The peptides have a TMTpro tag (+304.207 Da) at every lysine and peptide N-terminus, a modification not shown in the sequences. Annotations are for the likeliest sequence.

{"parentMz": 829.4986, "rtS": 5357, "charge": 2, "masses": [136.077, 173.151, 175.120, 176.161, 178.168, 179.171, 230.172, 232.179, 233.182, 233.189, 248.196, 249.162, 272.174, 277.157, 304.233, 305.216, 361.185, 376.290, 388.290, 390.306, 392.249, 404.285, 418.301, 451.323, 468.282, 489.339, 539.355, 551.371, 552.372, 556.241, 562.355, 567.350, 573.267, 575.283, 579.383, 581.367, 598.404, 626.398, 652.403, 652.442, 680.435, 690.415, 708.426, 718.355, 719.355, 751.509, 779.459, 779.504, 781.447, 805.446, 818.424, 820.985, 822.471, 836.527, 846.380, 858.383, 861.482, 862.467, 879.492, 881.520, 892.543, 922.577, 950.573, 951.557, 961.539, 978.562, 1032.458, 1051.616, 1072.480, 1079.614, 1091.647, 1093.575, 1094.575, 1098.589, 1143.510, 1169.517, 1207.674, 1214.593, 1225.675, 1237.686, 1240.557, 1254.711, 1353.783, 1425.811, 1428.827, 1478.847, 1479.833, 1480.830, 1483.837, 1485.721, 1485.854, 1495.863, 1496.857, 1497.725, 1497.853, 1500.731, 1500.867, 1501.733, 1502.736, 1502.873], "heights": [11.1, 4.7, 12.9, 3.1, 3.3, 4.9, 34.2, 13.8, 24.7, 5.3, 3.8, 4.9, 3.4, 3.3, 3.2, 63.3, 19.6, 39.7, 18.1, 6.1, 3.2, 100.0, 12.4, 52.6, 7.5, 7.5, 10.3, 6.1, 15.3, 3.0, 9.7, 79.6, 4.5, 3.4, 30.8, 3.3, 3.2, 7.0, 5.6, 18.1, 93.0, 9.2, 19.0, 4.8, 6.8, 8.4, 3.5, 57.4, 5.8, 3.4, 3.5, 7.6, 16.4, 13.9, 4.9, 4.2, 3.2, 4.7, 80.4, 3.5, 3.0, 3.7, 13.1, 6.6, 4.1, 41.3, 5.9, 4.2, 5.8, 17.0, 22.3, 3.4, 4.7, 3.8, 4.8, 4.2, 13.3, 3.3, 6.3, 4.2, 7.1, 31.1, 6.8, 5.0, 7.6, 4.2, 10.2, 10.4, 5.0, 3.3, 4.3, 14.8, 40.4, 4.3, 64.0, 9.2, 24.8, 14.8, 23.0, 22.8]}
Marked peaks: y1 +K = 451.323; y2 +Q = 579.383; y3 +E = 708.426; y4 +N = 822.471; y5 +G = 879.492; y6 +V = 978.562; y7 +L = 1091.647; y8 +Y = 1254.711; b1 +V = 404.285; b2 +Y = 567.350; b3 +L = 680.435; b4 +V = 779.504; b5 +G = 836.527; b6 +N = 950.573; b7 +E = 1079.614; b8 +Q = 1207.674; y2-NH3 = 562.355; y3-H2O = 690.415; y4-NH3 = 805.446; y5-H2O = 861.482; y5-NH3 = 862.467; y6-NH3 = 961.539; y8-NH3 = 1237.686; a1 = 376.290; a2 = 539.355; a3 = 652.442; a4 = 751.509; a6 = 922.577; a7 = 1051.616; p-NH3++ = 820.985; internal-YL-CO = 249.162; internal-YL = 277.157; imm. Y = 136.077; cleaved tag = 305.216
Peptide: VYLVGNEQK (confidence 0.99)
Mods: only the fixed ones; Theoretical neutral mass: 1656.9696 Da; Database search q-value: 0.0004; Protein: Regulator of G-protein signaling 14 (Rgs14, P97492); Protein's organism: Mus musculus; Stretches of unproven order: none

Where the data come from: Taxon: Mus musculus. Sample details: run type: fraction series; material: hippocampus; fraction: 7. The protease here was trypsin. Note that the data were acquired on Orbitrap Exploris 480 with HCD fragmentation.